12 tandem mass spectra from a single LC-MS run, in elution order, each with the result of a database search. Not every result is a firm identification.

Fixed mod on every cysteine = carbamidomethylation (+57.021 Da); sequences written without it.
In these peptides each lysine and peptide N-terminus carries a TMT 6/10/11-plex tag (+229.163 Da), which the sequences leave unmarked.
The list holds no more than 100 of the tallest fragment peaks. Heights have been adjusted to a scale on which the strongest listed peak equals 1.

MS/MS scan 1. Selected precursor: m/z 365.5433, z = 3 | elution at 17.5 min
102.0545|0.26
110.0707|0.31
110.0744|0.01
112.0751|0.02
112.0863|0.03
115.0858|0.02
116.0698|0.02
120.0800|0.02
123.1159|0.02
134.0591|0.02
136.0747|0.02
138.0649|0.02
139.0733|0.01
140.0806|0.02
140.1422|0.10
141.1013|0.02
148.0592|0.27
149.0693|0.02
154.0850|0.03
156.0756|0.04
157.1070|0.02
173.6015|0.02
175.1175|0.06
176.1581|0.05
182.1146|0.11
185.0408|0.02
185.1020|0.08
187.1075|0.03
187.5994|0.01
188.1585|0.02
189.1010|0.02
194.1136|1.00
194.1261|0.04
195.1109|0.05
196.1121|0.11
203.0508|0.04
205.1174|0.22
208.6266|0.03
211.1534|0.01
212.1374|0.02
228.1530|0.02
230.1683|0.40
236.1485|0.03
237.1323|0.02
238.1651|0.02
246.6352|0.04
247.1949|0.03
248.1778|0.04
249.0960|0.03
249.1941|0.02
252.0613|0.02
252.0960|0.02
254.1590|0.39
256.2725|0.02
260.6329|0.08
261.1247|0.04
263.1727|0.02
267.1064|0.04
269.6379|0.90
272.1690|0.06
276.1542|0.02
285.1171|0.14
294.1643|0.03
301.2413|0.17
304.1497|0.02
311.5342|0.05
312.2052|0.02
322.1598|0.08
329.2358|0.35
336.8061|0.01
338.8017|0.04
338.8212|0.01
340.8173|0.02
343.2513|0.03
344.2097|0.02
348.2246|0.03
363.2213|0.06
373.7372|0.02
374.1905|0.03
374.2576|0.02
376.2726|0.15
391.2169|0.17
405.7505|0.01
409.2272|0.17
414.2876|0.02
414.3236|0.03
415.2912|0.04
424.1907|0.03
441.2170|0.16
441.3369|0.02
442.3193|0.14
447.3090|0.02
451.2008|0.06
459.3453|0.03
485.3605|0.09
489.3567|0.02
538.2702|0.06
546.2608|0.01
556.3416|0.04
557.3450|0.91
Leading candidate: VIDPRHE
Chance of being right: 0.85
Formula: C45[13C]4H80N13[15N]O14
Intensity explained: 56%
Order not fixed by the main ion series: none
Ion assignments:
148.06,y1
285.12,y2
441.22,y3
538.27,y4
269.64,y4^2
329.24,b1
442.32,b2
557.35,b3
405.75,b5^2
267.11,y2-H2O
134.06,y2-H2O^2
424.19,y3-NH3
260.63,y4-H2O^2
261.12,y4-NH3^2
301.24,a1
414.32,a2
254.16,internal PR
294.16,internal RH
391.22,internal PRH
102.05,imm E
110.07,imm H
112.09,imm R-NH3
230.17,tag ion

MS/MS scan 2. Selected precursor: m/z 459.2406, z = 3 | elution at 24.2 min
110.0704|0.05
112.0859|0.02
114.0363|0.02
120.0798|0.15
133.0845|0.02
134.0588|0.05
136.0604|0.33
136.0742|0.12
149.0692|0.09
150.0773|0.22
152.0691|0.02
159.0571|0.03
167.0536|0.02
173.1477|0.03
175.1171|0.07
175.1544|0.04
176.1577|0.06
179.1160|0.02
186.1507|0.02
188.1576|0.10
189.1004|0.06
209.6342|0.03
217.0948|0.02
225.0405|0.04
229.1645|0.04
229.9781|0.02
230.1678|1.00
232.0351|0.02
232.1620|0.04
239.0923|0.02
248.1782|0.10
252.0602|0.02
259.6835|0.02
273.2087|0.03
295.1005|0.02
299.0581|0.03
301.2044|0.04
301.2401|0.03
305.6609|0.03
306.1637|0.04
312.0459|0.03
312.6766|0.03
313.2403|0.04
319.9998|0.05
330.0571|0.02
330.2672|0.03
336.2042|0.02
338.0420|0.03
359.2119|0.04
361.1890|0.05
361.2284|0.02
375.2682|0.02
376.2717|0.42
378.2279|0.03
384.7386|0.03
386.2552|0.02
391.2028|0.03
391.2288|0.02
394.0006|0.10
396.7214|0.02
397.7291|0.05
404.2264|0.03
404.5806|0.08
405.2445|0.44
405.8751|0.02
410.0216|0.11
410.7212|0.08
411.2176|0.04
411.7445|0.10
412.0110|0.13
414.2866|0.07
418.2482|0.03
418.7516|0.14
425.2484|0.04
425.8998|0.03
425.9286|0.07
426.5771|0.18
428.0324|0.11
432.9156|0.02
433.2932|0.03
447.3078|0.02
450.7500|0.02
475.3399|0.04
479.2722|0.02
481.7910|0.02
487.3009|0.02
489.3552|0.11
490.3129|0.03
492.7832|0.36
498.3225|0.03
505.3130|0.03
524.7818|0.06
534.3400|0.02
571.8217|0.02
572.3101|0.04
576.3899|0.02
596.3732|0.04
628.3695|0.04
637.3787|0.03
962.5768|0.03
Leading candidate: unknown

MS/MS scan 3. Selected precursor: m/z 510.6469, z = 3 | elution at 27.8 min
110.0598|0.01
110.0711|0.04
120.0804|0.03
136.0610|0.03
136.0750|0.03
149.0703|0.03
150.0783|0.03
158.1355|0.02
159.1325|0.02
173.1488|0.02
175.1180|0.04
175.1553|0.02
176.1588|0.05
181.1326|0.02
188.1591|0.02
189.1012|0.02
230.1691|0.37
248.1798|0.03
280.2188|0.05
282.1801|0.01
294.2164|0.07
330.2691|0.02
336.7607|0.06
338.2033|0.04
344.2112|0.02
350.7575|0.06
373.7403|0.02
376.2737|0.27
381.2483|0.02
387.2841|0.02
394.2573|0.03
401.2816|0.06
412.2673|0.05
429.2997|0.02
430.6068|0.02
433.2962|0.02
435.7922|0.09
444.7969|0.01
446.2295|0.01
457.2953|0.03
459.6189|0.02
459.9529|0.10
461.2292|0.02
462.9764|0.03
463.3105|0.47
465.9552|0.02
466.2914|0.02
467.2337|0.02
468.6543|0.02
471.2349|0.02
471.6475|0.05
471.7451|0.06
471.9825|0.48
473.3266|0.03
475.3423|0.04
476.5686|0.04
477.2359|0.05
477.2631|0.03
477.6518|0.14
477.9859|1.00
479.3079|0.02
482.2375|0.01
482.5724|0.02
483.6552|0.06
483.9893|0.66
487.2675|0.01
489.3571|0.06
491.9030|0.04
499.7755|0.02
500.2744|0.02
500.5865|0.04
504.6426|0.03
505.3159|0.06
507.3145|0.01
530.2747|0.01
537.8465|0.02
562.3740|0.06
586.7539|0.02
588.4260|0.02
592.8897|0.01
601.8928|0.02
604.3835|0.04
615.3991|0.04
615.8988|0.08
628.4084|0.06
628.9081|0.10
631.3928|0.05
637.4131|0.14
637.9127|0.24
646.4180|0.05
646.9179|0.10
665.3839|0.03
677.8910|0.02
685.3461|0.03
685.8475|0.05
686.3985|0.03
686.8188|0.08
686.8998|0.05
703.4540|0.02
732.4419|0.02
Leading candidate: KLTS[Phospho]SVK
Chance of being right: 0.75
Ion assignments:
376.27,y1
475.34,y2
562.37,y3
294.22,b1^2
350.76,b2^2
401.28,b3^2
631.39,y4-H3PO4
732.44,y5-H3PO4
435.79,b4-H3PO4^2
479.31,b5-H3PO4^2
477.99,precursor-H3PO4^3
504.64,precursor-H2O^3
230.17,tag ion

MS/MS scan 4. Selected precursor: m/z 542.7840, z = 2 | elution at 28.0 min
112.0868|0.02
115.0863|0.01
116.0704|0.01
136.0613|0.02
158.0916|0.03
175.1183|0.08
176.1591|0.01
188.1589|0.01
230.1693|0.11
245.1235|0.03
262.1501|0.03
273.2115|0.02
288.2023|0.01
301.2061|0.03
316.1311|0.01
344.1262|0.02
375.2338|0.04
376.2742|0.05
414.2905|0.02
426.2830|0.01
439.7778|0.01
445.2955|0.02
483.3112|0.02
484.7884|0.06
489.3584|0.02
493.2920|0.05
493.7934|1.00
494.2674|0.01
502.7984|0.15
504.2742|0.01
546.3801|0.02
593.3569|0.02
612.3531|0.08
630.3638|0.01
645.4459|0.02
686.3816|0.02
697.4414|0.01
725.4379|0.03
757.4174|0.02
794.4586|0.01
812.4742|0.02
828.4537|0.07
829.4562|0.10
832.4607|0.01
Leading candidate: ALS[Phospho]EISR
Chance of being right: 0.95
Formula: C40[13C]4H79N11[15N]O17P
Intensity explained: 67%
Order not fixed by the main ion series: none
Ion assignments:
175.12,y1
262.15,y2
375.23,y3
504.27,y4
301.21,b1
414.29,b2
158.09,y1-NH3
245.12,y2-NH3
686.38,y6-H3PO4
483.31,b3-H3PO4
612.35,b4-H3PO4
725.44,b5-H3PO4
812.47,b6-H3PO4
273.21,a1
493.79,precursor-H3PO4^2
112.09,imm R-NH3
230.17,tag ion

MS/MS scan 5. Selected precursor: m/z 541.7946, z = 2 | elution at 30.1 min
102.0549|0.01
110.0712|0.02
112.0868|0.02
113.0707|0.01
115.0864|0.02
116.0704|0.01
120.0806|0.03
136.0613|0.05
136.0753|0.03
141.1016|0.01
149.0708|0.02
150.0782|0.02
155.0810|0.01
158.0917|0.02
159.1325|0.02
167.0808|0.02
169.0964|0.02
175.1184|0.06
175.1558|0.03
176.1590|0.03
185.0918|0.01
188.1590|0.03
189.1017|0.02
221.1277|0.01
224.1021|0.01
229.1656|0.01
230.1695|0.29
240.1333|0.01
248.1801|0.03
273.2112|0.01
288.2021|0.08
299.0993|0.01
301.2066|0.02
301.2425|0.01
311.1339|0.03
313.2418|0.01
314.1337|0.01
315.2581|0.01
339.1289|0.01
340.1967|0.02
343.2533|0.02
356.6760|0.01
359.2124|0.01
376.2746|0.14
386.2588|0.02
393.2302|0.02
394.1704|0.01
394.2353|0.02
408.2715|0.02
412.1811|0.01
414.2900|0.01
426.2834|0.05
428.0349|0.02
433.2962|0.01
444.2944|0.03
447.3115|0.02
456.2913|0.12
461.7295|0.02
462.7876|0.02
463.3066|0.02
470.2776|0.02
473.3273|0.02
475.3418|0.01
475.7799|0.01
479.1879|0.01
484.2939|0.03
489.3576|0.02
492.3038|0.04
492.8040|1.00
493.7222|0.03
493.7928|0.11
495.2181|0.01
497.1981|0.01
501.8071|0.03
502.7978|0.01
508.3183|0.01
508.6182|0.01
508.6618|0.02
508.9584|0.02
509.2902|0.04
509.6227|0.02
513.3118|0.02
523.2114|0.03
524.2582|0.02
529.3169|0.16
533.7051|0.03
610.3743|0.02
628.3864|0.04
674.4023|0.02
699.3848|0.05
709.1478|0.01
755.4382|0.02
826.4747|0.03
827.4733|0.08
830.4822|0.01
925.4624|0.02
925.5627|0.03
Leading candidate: ALDVIS[Phospho]R
Chance of being right: 0.50
Ion assignments:
175.12,y1
301.21,b1
414.29,b2
529.32,b3
628.39,b4
158.09,y1-NH3
456.29,y4-H3PO4
610.37,b4-H2O
273.21,a1
492.80,precursor-H3PO4^2
112.09,imm R-NH3
230.17,tag ion

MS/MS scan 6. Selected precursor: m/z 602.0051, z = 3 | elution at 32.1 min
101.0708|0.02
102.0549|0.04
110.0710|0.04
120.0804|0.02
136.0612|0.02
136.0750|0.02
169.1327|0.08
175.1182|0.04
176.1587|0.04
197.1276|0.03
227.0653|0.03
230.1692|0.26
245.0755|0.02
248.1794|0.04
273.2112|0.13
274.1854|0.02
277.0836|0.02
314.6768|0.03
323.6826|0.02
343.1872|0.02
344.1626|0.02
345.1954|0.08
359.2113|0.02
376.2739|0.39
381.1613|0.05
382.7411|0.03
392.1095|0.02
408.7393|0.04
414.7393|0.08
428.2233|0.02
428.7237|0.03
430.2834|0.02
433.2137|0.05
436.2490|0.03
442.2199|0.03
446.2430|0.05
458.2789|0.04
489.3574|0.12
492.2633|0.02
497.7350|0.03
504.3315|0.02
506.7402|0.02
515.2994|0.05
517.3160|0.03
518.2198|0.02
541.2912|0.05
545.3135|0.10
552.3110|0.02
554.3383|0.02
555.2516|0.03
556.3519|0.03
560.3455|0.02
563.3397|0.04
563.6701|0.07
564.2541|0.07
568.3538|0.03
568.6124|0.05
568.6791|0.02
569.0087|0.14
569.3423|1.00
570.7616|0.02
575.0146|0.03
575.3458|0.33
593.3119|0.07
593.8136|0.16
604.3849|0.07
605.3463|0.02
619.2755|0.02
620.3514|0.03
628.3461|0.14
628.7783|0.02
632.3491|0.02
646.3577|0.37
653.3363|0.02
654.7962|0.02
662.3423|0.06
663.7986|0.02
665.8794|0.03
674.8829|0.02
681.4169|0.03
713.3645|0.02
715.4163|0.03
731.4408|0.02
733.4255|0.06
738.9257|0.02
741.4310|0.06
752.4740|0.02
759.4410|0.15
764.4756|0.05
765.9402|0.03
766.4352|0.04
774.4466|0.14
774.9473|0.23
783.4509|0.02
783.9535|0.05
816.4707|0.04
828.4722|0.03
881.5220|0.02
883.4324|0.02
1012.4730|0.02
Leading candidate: no peptide assigned

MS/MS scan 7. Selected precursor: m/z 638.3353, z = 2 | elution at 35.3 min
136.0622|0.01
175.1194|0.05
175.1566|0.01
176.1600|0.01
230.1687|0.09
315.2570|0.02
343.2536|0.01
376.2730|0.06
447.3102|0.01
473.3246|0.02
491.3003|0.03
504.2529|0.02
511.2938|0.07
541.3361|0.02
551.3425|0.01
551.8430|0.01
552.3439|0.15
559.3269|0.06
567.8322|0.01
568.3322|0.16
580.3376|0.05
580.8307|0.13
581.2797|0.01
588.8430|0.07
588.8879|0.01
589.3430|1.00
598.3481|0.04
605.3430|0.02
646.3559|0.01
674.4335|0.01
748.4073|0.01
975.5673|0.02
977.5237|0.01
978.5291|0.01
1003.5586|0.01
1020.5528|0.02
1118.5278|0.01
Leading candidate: ISSTS[Phospho]DK
Chance of being right: 0.10
Other candidates: ISS[Phospho]TSDK (0.10); IS[Phospho]STSDK (0.05); ISST[Phospho]SDK (0.05)
The site of the modification is ambiguous.
Ion assignments for the first candidate:
376.27,y1
491.30,y2
343.25,b1
748.41,y5-H3PO4
315.26,a1
589.34,precursor-H3PO4^2
230.17,tag ion

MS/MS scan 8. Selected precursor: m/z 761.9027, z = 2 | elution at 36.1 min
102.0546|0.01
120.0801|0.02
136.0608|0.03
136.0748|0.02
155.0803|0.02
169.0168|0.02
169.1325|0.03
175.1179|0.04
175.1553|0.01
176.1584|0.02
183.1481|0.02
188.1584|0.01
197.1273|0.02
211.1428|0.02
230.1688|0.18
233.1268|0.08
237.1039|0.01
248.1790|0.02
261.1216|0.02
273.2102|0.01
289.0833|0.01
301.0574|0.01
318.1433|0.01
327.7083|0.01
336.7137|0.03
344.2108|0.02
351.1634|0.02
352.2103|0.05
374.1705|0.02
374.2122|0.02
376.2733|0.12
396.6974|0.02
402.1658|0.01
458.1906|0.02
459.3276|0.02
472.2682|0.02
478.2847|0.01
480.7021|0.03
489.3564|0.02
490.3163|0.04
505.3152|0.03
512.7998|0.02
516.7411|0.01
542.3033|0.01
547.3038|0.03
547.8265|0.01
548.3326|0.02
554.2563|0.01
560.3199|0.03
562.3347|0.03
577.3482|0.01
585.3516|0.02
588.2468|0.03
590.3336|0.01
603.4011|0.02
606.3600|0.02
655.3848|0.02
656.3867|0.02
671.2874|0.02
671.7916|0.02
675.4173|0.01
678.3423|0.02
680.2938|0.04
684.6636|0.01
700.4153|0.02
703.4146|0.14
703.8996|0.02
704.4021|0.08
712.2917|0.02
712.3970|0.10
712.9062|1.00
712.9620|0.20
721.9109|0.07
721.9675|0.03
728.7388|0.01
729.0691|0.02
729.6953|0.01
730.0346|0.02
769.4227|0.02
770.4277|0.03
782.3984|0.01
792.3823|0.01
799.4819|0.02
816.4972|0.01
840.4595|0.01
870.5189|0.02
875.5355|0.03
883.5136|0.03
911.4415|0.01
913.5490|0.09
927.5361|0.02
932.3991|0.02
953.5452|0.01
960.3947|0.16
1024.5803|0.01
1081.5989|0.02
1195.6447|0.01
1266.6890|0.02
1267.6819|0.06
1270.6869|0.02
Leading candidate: NGALANLVS[Phospho]AGAR
Chance of being right: 0.90
Formula: C58[13C]4H109N19[15N]O22P
Intensity explained: 37%
Order not fixed by the main ion series: G2-A3, V8-S9, A10-A12
Ion assignments:
175.12,y1
374.21,y4
344.21,b1
472.27,b3
585.35,b4
656.39,b5
770.43,b6
883.51,b7
542.30,y6-H3PO4
655.38,y7-H3PO4
769.42,y8-H3PO4
840.46,y9-H3PO4
953.55,y10-H3PO4
1024.58,y11-H3PO4
512.80,y11-H3PO4^2
1081.60,y12-H3PO4
712.91,precursor-H3PO4^2
230.17,tag ion

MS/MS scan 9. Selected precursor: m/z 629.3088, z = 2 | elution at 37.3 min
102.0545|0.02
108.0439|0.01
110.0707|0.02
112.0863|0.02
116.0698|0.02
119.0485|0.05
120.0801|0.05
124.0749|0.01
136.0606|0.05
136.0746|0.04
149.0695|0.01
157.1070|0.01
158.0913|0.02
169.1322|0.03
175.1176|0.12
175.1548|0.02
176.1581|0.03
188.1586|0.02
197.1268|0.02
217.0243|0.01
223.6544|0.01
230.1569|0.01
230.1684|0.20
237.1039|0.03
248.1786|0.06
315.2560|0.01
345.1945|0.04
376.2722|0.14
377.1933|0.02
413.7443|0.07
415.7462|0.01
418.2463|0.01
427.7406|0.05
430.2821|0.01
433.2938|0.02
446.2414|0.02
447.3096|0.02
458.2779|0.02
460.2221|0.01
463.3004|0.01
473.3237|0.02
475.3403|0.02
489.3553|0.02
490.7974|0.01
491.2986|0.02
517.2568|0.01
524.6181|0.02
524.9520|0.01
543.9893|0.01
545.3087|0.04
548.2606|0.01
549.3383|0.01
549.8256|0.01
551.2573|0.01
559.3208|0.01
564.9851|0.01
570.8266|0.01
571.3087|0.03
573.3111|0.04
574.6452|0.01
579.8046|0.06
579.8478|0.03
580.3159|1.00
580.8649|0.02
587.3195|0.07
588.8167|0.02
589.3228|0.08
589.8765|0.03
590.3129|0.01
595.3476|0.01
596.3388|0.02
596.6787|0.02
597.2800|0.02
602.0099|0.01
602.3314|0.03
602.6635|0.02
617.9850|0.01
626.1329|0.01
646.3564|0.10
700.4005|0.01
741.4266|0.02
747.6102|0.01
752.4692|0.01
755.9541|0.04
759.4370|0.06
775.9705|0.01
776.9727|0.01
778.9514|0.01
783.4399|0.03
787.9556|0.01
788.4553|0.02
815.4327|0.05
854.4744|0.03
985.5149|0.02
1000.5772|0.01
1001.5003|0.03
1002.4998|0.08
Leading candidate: DLELT[Phospho]AMR
Chance of being right: 0.90
Formula: C47[13C]4H90N12[15N]O19PS
Intensity explained: 47%
Order not fixed by the main ion series: A6-M7
Ion assignments:
175.12,y1
377.19,y3
345.19,b1
458.28,b2
587.32,b3
700.40,b4
157.11,y1-H2O
158.09,y1-NH3
573.31,y5-H3PO4
815.43,y7-H3PO4
783.44,b5-H3PO4
854.47,b6-H3PO4
985.51,b7-H3PO4
430.28,a2
559.32,a3
580.32,precursor-H3PO4^2
102.05,imm E
112.09,imm R-NH3
230.17,tag ion

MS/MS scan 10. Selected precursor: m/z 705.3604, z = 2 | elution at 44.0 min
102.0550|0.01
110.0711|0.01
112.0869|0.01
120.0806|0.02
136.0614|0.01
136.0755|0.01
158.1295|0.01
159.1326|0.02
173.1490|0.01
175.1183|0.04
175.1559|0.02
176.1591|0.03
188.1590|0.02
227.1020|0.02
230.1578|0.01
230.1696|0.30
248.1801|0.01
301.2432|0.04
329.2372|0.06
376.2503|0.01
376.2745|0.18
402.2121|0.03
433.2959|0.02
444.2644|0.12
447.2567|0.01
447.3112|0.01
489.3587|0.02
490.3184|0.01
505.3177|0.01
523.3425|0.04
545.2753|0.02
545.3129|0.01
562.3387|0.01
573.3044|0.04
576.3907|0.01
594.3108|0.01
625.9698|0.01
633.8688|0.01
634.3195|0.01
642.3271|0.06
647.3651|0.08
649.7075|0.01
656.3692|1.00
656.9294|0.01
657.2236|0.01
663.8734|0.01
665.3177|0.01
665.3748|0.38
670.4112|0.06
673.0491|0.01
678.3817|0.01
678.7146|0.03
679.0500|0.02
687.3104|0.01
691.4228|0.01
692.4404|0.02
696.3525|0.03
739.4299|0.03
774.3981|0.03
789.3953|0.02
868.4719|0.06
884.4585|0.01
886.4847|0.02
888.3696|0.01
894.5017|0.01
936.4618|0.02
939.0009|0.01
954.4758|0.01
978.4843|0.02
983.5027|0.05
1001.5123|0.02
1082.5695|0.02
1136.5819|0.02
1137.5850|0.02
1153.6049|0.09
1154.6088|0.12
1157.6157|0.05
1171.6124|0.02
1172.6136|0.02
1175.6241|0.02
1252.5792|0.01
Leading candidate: VDES[Phospho]FFK
Chance of being right: 0.85
Formula: C57[13C]8H99N10[15N]2O20P
Intensity explained: 58%
Order not fixed by the main ion series: none
Ion assignments:
376.27,y1
523.34,y2
670.41,y3
329.24,b1
444.26,b2
573.30,b3
739.43,y4-H3PO4
868.47,y5-H3PO4
983.50,y6-H3PO4
642.33,b4-H3PO4
789.40,b5-H3PO4
936.46,b6-H3PO4
301.24,a1
545.31,a3
656.37,precursor-H3PO4^2
696.35,precursor-H2O^2
102.06,imm E
120.08,imm F
230.17,tag ion

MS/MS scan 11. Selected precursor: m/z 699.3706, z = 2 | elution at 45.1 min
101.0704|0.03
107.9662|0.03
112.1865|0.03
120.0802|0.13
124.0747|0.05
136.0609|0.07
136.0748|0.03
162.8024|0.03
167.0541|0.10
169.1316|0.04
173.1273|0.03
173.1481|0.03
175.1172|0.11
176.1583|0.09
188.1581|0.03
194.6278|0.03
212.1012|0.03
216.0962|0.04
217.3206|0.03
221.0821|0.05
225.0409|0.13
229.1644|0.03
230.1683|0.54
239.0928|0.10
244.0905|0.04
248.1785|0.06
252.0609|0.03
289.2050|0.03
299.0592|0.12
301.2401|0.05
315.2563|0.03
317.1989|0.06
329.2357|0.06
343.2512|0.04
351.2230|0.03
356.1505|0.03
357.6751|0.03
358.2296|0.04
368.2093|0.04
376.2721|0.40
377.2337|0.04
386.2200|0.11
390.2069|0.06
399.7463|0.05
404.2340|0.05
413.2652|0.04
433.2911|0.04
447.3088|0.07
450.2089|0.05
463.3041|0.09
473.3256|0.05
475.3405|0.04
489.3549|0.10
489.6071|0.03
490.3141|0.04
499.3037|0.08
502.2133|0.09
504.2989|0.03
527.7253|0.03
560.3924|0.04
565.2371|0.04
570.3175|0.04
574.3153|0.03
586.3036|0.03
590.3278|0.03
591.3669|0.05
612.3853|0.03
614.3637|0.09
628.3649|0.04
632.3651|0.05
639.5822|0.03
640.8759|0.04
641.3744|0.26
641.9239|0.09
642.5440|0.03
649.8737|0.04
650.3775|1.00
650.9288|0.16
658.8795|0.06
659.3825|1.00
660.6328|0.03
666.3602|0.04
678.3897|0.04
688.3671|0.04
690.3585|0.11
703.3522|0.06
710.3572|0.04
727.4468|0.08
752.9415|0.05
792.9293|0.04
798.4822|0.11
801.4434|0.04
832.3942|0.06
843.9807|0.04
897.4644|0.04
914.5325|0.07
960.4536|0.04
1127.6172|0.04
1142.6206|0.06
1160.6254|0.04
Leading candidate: SS[Phospho]LINAITNR
Chance of being right: 0.65
Ion assignments:
175.12,y1
390.21,y3
688.37,y6
801.44,y7
914.53,y8
317.20,b1
710.36,b4
386.22,b2-H3PO4
499.30,b3-H3PO4
612.39,b4-H3PO4
289.21,a1
650.38,precursor-H3PO4^2
690.36,precursor-H2O^2
230.17,tag ion

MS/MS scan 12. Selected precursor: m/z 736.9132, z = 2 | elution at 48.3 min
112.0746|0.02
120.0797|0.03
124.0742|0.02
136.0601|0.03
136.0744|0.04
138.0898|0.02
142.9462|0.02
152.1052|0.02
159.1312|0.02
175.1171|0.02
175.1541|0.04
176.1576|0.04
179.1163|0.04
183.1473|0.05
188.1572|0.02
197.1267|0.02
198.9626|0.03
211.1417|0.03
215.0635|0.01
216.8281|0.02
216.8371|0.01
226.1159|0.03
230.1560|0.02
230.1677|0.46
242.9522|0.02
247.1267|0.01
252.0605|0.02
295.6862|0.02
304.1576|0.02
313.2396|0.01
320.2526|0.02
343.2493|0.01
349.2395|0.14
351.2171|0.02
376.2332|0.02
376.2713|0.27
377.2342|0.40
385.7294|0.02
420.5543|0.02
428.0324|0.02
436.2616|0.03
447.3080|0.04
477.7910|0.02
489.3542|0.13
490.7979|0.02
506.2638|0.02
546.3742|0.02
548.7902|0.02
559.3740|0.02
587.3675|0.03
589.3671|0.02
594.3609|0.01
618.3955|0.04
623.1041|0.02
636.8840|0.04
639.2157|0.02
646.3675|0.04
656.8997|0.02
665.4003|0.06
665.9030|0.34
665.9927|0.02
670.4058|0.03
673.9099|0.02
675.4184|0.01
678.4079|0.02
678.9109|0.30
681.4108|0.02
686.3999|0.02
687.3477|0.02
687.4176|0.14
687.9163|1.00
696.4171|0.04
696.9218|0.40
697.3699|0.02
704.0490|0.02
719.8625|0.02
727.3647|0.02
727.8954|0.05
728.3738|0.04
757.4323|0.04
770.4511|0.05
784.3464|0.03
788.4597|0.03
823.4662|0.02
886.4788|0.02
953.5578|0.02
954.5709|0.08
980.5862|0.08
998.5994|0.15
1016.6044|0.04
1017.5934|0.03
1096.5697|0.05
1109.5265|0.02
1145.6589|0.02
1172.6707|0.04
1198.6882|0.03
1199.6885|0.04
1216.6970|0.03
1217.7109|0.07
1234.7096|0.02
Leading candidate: FPLTS[Phospho]EIK
Chance of being right: 0.70
Other candidates: FPLT[Phospho]SEIK (0.10)
The site of the modification is ambiguous.
Ion assignments for the first candidate:
376.27,y1
489.35,y2
618.40,y3
1096.57,y7
548.79,y7^2
377.23,b1
587.37,b3
687.42,y4-H3PO4
788.46,y5-H3PO4
998.60,y7-H3PO4
670.41,b4-H2O
757.43,b5-H3PO4
886.48,b6-H3PO4
349.24,a1
559.37,a3
687.92,precursor-H3PO4^2
727.90,precursor-H2O^2
183.15,internal PL-CO
211.14,internal PL
120.08,imm F
230.17,tag ion

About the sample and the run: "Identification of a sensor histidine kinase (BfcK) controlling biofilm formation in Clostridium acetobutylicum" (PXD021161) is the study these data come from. The biological source of the sample is Clostridium acetobutylicum. Phosphoproteomic comparison of Clostridium acetobutylicum strains, including a histidine kinase (bfcK) disruptant that loses biofilm formation, grown in P2 medium. Cells were sampled at 12 h (exponential) and 36 h (solventogenesis) and analysed by TMT-labelled proteomics and phosphoproteomics. Experimental condition: medium: P2 fermentation medium. Protease for the digest: trypsin. The peptide ions were fragmented by HCD; the mass spectrometer was Q Exactive.